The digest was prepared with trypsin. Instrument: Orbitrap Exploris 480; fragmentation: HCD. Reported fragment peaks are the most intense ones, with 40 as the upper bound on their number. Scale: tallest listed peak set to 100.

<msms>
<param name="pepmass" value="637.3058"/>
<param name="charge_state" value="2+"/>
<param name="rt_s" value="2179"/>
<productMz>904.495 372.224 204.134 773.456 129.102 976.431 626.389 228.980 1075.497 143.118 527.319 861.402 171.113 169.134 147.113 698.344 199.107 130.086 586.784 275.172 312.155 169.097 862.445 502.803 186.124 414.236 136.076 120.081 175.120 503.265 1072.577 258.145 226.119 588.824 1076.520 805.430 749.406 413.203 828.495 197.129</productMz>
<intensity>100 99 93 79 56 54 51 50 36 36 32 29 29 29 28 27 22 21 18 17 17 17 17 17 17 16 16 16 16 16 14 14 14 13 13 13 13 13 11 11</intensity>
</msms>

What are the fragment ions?
Imm-F = 120.081 | Imm-Y = 136.076 | a2 = 171.113 | y1 = 175.120 | b2 = 199.107 | internal PVD = 312.155 | b4 = 413.203 | y10^2 = 586.784 | y6 = 698.344 | y7 = 861.402 | y8 = 976.431 | y9 = 1075.497

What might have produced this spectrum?
TPVDYSTTFSR, 99%

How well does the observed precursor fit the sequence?
-1.2 ppm, based on a calculated m/z of 637.3066.

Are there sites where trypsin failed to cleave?
It has none.